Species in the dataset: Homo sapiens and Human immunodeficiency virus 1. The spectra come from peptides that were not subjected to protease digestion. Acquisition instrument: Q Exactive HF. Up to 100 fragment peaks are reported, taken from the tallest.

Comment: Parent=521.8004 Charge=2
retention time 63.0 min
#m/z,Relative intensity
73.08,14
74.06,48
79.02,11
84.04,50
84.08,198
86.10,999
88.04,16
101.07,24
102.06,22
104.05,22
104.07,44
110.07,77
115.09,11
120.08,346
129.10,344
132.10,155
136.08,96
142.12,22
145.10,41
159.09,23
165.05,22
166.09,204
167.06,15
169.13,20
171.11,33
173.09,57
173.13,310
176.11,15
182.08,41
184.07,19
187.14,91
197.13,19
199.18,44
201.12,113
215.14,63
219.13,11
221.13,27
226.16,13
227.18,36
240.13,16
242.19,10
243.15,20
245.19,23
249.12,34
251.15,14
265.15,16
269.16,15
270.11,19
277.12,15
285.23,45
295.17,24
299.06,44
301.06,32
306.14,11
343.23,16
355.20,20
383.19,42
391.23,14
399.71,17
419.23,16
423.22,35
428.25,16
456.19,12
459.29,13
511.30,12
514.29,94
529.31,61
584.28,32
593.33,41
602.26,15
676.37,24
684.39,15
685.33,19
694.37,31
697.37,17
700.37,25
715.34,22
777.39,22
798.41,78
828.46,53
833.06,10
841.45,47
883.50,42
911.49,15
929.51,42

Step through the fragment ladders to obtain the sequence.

The precursor m/z of 521.8004 at charge 2+ translates to a neutral mass of 1041.586 Da.

y ladder, read from the C-terminal end, beginning with water plus a proton (19.018):
y1 132.10: +113.08 = L/I
y2 245.19: +113.09 = L/I
y(n) 514.29: +269.10 = a gap that this step does not resolve
y(n) 700.37: +186.08 = W
y(n) 828.46: +128.09 = K
y(n) 929.51: +101.05 = T
Last y ion to MH+: 113.08 = L/I

b ladder, read from the N-terminal end, beginning with a proton (1.007):
b2 215.14: +214.13 = a gap, perhaps L/I + T
b3 343.23: +128.09 = K
b4 529.31: +186.08 = W
b(n) 798.41: +269.10 = a gap that this step does not resolve
b(n) 911.49: +113.08 = L/I
Subtract the last b ion from the whole peptide (MH+, less water): 113.09 = L/I

That gives LTKW(269.10 Da)LL; these steps do not settle the rest. I and L are not distinguished.

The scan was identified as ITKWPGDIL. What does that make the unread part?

269.10: PGD, 269.101 by calculation
Whole peptide: calculated 1041.586 Da, measured 1041.586.

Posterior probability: 99%
Peaks accounted for: y1 (132.10), y2 (245.19), y5 (514.29), y6 (700.37), y7 (828.46), y8 (929.51), b2 (215.14), b3 (343.23), b4 (529.31), b7 (798.41), b7 2+ (399.71), b8 (911.49), y2-H2O (227.18), b2-H2O (197.13), b4-H2O (511.30), a2 (187.14), a8 (883.50), int PGD (270.11), int PGDI (383.19), int WPGD (456.19), immonium T (74.06), immonium K-NH3 (84.08), immonium L/I (86.10), immonium D (88.04), immonium W (159.09)